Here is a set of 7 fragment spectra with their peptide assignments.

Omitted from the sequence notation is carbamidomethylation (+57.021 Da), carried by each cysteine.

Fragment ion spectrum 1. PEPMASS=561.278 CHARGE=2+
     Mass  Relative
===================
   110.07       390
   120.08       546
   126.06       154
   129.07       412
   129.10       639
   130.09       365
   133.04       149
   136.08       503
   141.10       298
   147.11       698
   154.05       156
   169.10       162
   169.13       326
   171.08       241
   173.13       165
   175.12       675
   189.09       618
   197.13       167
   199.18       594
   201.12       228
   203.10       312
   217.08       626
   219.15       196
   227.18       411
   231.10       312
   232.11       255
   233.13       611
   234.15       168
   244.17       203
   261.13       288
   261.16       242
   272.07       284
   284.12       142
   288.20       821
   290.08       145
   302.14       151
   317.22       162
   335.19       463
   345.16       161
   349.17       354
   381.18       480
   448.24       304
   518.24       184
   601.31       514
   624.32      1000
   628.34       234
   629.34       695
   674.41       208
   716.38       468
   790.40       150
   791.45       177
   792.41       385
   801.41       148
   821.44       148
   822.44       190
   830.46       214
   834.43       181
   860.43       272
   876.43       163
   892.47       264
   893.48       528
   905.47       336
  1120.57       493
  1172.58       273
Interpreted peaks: y1-H2O (129.10), y1-NH3 (130.09), imm(C(cam)) (133.04), y1 (147.11), a2 (189.09), b2 (217.08), y3 (349.17), y4 (448.24), y6 (674.41), y7 (834.43), b8 (860.43), y8 (905.47)
Assignment: SEACLIVSDK
Reliability: 0.99
Modifications: only the fixed ones
Elemental formula: C46H80N12O18S
Explained intensity: 22%
Cleavages seen: 7 of 9
Observed mass: 1120.541 Da

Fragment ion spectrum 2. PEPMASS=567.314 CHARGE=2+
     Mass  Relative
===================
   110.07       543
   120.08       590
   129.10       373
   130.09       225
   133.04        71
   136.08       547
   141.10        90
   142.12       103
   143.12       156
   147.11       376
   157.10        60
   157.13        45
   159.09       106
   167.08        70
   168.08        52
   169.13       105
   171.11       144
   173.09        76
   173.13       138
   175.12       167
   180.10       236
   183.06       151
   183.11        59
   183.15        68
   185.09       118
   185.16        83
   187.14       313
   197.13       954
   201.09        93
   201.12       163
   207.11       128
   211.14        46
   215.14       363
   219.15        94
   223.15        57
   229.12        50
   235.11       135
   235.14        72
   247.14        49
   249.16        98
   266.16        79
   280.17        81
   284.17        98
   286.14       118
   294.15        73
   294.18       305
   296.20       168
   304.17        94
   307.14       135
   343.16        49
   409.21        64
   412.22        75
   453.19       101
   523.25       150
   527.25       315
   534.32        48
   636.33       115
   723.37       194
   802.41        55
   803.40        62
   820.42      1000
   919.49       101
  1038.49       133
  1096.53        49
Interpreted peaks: imm(F) (120.08), y1-H2O (129.10), y1-NH3 (130.09), y1 (147.11), PS-CO internal (157.10), PS-H2O internal (167.08), TV-CO internal (173.13), TV-H2O internal (183.11), PS internal (185.09), a2 (187.14), b2-H2O (197.13), TV internal (201.12), b2 (215.14), y2 (294.18), b3-H2O (296.20), LND internal (343.16), y3 (409.21), PSLN internal (412.22), y4 (523.25), PSLND internal (527.25), y5 (636.33), y6 (723.37), y7-H2O (802.41), y7 (820.42), y8 (919.49)
Assignment: ITVPSLNDFK
Reliability: 0.99
Modifications: none
Elemental formula: C52H84N12O16
Explained intensity: 58%
Cleavages seen: 8 of 9
Observed mass: 1132.613 Da

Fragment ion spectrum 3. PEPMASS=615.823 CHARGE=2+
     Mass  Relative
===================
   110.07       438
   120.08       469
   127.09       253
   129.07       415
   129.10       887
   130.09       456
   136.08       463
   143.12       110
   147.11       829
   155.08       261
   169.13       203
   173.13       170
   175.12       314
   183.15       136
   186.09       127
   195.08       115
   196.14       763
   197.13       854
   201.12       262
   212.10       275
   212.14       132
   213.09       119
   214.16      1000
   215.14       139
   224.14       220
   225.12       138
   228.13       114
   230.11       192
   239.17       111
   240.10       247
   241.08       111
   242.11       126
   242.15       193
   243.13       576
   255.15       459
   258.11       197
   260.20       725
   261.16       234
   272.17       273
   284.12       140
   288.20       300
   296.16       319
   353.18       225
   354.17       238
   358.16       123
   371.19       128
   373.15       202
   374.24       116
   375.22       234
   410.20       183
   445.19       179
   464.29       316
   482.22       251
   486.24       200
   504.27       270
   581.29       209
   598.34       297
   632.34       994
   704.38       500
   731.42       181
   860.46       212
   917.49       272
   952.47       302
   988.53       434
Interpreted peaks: y1-H2O (129.10), y1-NH3 (130.09), y1 (147.11), a2 (230.11), b2-H2O (240.10), b2-NH3 (241.08), PGS internal (242.11), b2 (258.11), y2 (260.20), b3-H2O (353.18), b3-NH3 (354.17), b3 (371.19), PGSM internal (373.15), b4-H2O (482.22), b5-H2O (581.29), y6 (632.34), y7 (731.42)
Assignment: QELEVPGSMLK
Reliability: 0.99
Modifications: none
Elemental formula: C53H91N13O18S
Explained intensity: 31%
Cleavages seen: 6 of 10
Observed mass: 1229.631 Da

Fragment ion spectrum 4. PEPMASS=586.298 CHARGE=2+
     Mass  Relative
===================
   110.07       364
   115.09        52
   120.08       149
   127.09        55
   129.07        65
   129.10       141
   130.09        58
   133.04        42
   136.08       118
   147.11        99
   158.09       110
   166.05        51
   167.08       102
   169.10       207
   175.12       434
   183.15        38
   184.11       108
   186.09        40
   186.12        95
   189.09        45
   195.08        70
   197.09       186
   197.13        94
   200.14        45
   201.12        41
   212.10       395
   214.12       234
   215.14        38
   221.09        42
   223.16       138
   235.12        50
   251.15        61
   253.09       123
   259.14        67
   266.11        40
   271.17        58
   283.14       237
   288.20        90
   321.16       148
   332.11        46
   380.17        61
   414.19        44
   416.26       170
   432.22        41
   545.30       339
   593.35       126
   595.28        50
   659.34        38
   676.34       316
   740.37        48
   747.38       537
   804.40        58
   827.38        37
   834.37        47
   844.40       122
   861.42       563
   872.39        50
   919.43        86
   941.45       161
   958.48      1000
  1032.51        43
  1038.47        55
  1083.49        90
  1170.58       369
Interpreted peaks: y1-NH3 (158.09), y1 (175.12), NP-CO internal (184.11), NA internal (186.09), a2 (186.12), b2-NH3 (197.09), NP internal (212.10), b2 (214.12), y2-NH3 (271.17), PNA internal (283.14), y2 (288.20), y3 (416.26), y4 (545.30), y5 (676.34), y6 (747.38), y7-NH3 (844.40), y7 (861.42), y8-NH3 (941.45), y8 (958.48)
Assignment: VNPNAMEQIR
Reliability: 0.99
Modifications: none
Elemental formula: C48H82N16O16S
Explained intensity: 58%
Cleavages seen: 8 of 9
Observed mass: 1170.581 Da

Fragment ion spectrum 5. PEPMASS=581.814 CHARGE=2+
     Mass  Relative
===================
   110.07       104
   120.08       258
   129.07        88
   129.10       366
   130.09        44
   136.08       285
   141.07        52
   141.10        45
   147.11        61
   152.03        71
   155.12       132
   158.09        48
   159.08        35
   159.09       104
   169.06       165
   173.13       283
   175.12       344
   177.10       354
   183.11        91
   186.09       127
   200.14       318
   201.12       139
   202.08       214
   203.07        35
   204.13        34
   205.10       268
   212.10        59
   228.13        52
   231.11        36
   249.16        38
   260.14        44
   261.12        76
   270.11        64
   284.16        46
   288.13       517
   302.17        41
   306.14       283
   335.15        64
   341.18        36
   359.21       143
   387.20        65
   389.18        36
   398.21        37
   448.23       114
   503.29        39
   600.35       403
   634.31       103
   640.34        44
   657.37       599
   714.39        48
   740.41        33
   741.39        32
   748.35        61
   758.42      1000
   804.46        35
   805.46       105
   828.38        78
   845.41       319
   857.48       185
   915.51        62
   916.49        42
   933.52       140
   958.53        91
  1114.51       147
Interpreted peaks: imm(F) (120.08), TG-H2O internal (141.07), y1-NH3 (158.09), TG internal (159.08), TV-CO internal (173.13), y1 (175.12), a2 (177.10), TV-H2O internal (183.11), TV internal (201.12), b2 (205.10), b3-H2O (288.13), TVT internal (302.17), b3 (306.14), b4-H2O (387.20), y5 (503.29), y6 (600.35), y7-NH3 (640.34), y7 (657.37), y8-H2O (740.41), y8-NH3 (741.39), y8 (758.42), y9 (857.48), y10 (958.53)
Assignment: GFTVTGPSAAVR
Reliability: 0.99
Modifications: none
Elemental formula: C51H83N15O16
Explained intensity: 55%
Cleavages seen: 7 of 11
Observed mass: 1161.613 Da

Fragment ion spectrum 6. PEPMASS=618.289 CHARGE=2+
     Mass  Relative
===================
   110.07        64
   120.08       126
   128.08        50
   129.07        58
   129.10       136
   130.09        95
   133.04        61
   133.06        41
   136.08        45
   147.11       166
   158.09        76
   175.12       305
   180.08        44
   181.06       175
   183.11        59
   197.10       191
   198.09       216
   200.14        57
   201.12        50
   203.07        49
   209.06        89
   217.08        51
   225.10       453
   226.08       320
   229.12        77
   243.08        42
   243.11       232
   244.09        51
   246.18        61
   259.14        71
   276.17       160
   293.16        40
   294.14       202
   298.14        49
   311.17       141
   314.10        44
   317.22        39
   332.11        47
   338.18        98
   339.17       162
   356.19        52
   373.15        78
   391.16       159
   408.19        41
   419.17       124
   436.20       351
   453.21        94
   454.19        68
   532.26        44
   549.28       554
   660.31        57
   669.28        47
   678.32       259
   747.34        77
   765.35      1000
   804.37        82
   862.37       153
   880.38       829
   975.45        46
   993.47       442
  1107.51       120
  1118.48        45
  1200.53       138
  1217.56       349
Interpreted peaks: imm(C(cam)) (133.04), y1-NH3 (158.09), y1 (175.12), LD-CO internal (201.12), DS internal (203.07), SE internal (217.08), b2-H2O (225.10), b2-NH3 (226.08), LD internal (229.12), b2 (243.11), y2-NH3 (259.14), y2 (276.17), DSE-H2O internal (314.10), DSE internal (332.11), b3-H2O (338.18), b3-NH3 (339.17), b3 (356.19), y3-NH3 (419.17), y3 (436.20), b4-H2O (453.21), b4-NH3 (454.19), y4-NH3 (532.26), y4 (549.28), y5-H2O (660.31), b6-H2O (669.28), y5 (678.32), y6-H2O (747.34), y6 (765.35), y7-H2O (862.37), y7 (880.38), y8-H2O (975.45), y8 (993.47), y9 (1107.51)
Assignment: QNLDSELCTR
Reliability: 0.99
Modifications: only the fixed ones
Elemental formula: C48H82N16O20S
Explained intensity: 68%
Cleavages seen: 9 of 9
Observed mass: 1234.563 Da

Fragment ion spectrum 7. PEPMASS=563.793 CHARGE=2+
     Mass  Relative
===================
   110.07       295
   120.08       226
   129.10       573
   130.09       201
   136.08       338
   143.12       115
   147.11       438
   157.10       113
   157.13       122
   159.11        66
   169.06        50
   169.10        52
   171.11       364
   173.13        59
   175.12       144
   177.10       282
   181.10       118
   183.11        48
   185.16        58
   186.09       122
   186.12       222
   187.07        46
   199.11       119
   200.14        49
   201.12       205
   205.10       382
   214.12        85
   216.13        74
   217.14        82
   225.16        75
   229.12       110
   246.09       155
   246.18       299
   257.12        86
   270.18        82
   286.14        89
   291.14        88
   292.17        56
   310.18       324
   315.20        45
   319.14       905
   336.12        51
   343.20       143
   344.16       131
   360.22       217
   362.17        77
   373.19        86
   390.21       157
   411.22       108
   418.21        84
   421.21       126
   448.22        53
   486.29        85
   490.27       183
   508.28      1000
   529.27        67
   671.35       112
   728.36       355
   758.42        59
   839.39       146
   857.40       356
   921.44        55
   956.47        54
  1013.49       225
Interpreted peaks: y1-H2O (129.10), y1-NH3 (130.09), imm(Y) (136.08), a2 (143.12), y1 (147.11), b2 (171.11), b3 (270.18), GVE internal (286.14), y2-H2O (292.17), y2 (310.18), YPT-H2O internal (344.16), YPT internal (362.17), y3 (411.22), y4-H2O (490.27), y4 (508.28), y5 (671.35), y6 (728.36), y7-H2O (839.39), y7 (857.40), y8 (956.47), y9 (1013.49)
Assignment: LGVEGYPTYK
Reliability: 0.99
Modifications: none
Elemental formula: C53H79N11O16
Explained intensity: 47%
Cleavages seen: 9 of 9
Observed mass: 1125.571 Da

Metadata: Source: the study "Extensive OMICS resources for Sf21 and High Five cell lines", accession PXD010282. Species listed for the study: Spodoptera frugiperda and Trichoplusia ni. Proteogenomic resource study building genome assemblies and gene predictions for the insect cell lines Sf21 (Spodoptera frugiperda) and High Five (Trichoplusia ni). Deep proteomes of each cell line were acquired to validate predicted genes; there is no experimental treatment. Digestion protease: trypsin. Fragments with a clear isotope pattern were recalculated as singly charged ions.